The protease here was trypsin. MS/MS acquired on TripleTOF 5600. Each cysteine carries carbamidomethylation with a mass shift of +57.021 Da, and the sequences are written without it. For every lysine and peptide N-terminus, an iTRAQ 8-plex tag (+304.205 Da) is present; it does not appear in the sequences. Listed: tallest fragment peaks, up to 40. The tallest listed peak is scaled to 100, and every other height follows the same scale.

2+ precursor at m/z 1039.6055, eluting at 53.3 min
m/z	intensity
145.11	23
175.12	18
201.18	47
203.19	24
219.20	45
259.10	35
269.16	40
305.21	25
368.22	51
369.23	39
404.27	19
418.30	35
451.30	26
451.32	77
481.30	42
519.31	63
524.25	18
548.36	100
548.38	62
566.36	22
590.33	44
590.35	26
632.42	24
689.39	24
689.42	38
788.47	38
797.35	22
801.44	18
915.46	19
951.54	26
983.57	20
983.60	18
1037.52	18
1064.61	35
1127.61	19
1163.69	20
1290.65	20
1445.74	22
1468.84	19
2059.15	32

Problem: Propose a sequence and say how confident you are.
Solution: VDAVVYLVDAYDK
Estimated confidence: 0.99

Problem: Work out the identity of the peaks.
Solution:
y1	451.32
b2	519.31
b4	689.42
b5	788.47
b7	1064.61
b6	951.54
b3	590.35
b8	1163.69
b1	404.27
y5	915.46
y7	1127.61

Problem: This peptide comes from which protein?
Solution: small monomeric GTPase (Ahy_Scaffold6g108141, A0A444WPT5), residues 143 to 155; number of other genes with the same peptide: 3.

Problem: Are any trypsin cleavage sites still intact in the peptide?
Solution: Zero.

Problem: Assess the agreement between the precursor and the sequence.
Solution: The error is +19.6 ppm, given a calculated m/z of 1039.5851.